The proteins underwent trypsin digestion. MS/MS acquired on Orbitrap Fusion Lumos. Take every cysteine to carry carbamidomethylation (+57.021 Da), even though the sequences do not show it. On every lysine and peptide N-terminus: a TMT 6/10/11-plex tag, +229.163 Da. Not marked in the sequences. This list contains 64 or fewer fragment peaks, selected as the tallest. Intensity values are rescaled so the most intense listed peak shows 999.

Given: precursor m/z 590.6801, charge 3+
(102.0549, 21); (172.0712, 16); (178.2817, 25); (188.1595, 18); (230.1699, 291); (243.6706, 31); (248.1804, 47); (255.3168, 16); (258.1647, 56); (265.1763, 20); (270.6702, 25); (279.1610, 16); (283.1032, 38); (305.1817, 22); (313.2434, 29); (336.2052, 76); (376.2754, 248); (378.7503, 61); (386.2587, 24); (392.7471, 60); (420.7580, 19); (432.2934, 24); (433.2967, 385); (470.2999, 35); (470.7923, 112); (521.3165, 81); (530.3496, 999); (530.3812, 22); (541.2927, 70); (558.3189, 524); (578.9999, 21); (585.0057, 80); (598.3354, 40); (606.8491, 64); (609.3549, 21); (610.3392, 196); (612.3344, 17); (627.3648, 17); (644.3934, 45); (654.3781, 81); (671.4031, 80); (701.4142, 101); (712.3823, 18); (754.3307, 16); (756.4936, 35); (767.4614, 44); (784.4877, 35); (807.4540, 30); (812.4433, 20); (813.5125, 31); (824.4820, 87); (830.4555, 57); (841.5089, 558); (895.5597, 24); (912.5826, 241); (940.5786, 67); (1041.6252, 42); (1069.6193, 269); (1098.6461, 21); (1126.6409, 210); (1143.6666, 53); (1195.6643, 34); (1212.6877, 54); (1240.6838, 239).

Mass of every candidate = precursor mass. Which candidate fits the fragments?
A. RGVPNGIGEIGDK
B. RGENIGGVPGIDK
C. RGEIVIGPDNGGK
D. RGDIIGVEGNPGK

D
In terms of matched b and y ions, the counts are 1 for A, 1 for B, 4 for C and 17 for D.

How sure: 0.99
Peaks accounted for:
102.0549	immonium E
172.0712	internal GN
230.1699	whole tag
336.2052	b4++
376.2754	y1
392.7471	b5++
433.2967	y2
470.7923	b7++
530.3496	y3
541.2927	b3-NH3
558.3189	b3
585.0057	parent-NH3+++
612.3344	b10-NH3++
627.3648	y4-NH3
644.3934	y4
654.3781	b4-NH3
671.4031	b4
701.4142	y5
756.4936	a5
767.4614	b5-NH3
784.4877	b5
812.4433	y6-H2O
813.5125	a6
824.4820	b6-NH3
830.4555	y6
841.5089	b6
912.5826	a7
940.5786	b7
1041.6252	a8
1069.6193	b8
1098.6461	a9
1126.6409	b9
1212.6877	a10
1240.6838	b10